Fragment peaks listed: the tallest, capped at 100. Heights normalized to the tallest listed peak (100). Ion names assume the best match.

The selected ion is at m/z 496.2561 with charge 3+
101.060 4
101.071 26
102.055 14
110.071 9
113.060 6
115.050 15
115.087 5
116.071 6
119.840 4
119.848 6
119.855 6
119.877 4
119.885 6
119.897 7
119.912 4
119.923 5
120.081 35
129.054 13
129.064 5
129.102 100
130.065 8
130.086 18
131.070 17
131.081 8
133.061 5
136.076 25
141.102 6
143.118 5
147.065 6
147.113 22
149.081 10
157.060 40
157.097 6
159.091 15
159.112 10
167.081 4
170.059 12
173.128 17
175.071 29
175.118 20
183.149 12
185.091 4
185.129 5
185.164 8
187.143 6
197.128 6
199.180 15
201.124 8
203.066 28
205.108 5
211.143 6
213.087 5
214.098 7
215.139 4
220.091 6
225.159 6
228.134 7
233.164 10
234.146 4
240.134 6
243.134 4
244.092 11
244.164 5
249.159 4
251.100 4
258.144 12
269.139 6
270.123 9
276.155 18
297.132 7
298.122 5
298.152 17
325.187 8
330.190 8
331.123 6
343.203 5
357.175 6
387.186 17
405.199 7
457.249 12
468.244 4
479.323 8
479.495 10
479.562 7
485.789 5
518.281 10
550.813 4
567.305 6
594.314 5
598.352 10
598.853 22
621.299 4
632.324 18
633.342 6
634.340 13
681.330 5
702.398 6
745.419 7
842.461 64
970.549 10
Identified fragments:
- 129.102: y1-H2O
- 842.461: y7
- 175.071: a2
- 203.066: b2
- 101.071: imm Q
- 147.113: y1
- 130.086: y1-NH3
- 276.155: y2
- 632.324: y5
- 387.186: y3-H2O
- 159.091: imm W
- 102.055: imm E
- 634.340: y10-NH3^2
- 258.144: y2-H2O
- 518.281: y4
- 970.549: y8
- 325.187: PLN internal
- 405.199: y3
- 331.123: b3
- 357.175: NLE internal
Candidates:
1. SDQWKPLNLEEK, very high
Molecular formula: C66H103N17O22 | Monoisotopic mass: 1485.7464 Da | Precursor mass error: +0.1 ppm | Share of listed intensity explained: 39% | Source protein: Eukaryotic translation initiation factor 4 gamma 1 (EIF4G1, Q04637) | Position in protein: 598-609 | Protein's organism: Homo sapiens | Measured neutral mass: 1485.746 Da | Order not fixed by the main ion series: S1-D2, P6-L7

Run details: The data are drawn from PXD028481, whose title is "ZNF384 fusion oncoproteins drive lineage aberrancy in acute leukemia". Taxonomy: Homo sapiens. The protease here was trypsin. Precursors were fragmented using HCD; instrument: Q Exactive.